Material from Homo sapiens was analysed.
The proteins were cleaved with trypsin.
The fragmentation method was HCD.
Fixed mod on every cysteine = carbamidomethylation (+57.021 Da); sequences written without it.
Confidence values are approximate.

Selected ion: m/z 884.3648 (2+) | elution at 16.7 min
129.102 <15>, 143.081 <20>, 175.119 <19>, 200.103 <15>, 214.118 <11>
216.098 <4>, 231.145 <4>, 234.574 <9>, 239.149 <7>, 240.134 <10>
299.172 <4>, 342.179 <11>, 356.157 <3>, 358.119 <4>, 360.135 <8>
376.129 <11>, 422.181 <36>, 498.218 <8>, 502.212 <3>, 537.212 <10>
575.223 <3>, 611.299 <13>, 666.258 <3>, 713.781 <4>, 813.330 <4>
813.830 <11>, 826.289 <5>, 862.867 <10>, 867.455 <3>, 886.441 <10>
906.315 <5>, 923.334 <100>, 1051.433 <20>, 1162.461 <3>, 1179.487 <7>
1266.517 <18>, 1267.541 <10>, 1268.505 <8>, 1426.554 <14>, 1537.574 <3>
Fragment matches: 175.119 y1 +R; 422.181 y3 +SC; 537.212 y4 +D; 666.258 y5 +E; 826.289 y6 +C; 923.334 y7 +P; 1051.433 y8 +K; 1179.487 y9 +Q; 1266.517 y10 +S; 1426.554 y11 +C; 713.781 y11^2+; 813.330 y13^2+ +AQ; 143.081 b1 +[Carbamyl]-V; 214.118 b2 +A; 342.179 b3 +Q; 502.212 b4 +C; 906.315 y7-NH3; 1162.461 y9-NH3; 1537.574 y12-NH3; 200.103 internal AQ; 216.098 internal SQ; 358.119 internal QCS-H2O; 360.135 internal AQC; 376.129 internal QCS
Proposed peptide: [Carbamyl]-VAQCSQKPCEDSCR (confident)
Modified residues: carbamylation on the N-terminus | Mass error: +0.9 ppm | Intensity explained: 72% | Cleavages seen: 12 of 13 | Species: Homo sapiens | Measured neutral mass: 1766.715 Da